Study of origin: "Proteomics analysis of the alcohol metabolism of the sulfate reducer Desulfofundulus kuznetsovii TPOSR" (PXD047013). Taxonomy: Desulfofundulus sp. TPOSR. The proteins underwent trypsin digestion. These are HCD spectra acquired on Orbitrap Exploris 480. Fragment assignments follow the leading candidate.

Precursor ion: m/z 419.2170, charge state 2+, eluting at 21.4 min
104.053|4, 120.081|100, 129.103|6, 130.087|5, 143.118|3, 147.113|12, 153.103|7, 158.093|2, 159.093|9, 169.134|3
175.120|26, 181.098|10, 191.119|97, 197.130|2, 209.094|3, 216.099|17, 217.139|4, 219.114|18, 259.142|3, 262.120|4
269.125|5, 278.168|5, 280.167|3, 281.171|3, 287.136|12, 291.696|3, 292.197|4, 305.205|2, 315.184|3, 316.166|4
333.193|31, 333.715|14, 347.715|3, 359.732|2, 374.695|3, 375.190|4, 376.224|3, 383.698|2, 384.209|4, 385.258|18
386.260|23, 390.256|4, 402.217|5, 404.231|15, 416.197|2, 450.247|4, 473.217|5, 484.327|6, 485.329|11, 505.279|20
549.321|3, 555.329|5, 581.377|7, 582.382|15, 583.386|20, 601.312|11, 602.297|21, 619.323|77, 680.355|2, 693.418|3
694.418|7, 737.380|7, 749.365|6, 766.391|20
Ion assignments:
120.081,imm. F
129.103,y1-H2O
130.087,y1-NH3
147.113,y1
159.093,imm. W
191.119,a2
216.099,int(NT)
219.114,b2
262.120,int(FN)
269.125,int(NTA-H2O)
287.136,int(NTA)
315.184,y2-H2O
316.166,y2-NH3
333.193,y2
374.695,y6-H2O++
375.190,y6-NH3++
383.698,y6++
404.231,y3
416.197,b4-H2O
473.217,int(NTAW)
505.279,y4
601.312,y5-H2O
602.297,y5-NH3
619.323,y5
749.365,y6-NH3
766.391,y6
Peptide candidates:
1. AFNTAWK: secure
Calculated mass: 836.4181 Da; Precursor error: +1.6 ppm; Share of listed intensity explained: 67%; Bonds covered: 6 of 6; Observed mass: 836.419 Da